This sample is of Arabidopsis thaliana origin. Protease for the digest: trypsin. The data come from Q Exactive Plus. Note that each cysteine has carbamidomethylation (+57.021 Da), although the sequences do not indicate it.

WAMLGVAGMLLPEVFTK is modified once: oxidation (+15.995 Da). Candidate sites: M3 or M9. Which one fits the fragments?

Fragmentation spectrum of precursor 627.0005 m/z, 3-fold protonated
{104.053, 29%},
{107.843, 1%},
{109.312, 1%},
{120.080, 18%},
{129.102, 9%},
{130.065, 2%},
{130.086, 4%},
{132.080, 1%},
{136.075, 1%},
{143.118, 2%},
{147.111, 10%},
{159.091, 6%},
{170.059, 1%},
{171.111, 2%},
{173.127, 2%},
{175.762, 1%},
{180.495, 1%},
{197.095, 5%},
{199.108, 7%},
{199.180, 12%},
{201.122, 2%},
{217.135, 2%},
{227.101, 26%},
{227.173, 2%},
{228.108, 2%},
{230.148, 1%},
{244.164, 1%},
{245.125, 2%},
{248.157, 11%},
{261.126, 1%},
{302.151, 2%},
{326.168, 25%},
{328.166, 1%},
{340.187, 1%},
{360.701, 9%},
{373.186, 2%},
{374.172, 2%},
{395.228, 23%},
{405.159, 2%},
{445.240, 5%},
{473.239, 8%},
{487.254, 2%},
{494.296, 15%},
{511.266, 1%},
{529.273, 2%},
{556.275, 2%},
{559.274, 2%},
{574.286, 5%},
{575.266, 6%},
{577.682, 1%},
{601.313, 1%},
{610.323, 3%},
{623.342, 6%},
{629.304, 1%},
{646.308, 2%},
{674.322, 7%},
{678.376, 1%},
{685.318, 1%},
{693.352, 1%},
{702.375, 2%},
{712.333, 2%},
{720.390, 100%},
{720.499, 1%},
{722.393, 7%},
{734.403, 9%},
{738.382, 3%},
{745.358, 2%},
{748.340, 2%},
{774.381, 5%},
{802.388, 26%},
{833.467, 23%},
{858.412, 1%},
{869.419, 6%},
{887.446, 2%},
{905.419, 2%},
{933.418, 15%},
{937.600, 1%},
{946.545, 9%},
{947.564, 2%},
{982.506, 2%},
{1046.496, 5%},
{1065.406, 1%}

site: M3 | peptide: WAM[Oxidation]LGVAGMLLPEVFTK. A fit to b5 at 575.266, b6 at 674.322 and b8 at 802.388 is obtained with M3 and not with M9.

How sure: almost certain
Assigned peaks: 104.053 is Imm-M | 120.080 is Imm-F | 129.102 is y1-H2O | 130.086 is y1-NH3 | 143.118 is int. LG-CO | 147.111 is y1 | 159.091 is Imm-W | 171.111 is int. LG | 199.108 is int. PE-CO | 199.180 is int. LL-CO | 227.101 is int. PE | 227.173 is int. LL | 230.148 is y2-H2O | 248.157 is y2 | 261.126 is int. M[Oxidation]L | 302.151 is int. GML | 326.168 is int. PEV | 360.701 is y6^2 | 373.186 is int. AGML | 395.228 is y3 | 405.159 is b3 | 473.239 is int. PEVF | 494.296 is y4 | 511.266 is b5-CH4SO | 574.286 is int. PEVFT | 575.266 is b5 | 623.342 is y5 | 674.322 is b6 | 702.375 is y6-H2O | 720.390 is y6 | 745.358 is b7 | 802.388 is b8 | 833.467 is y7 | 933.418 is b9 | 946.545 is y8 | 982.506 is b10-CH4SO | 1046.496 is b10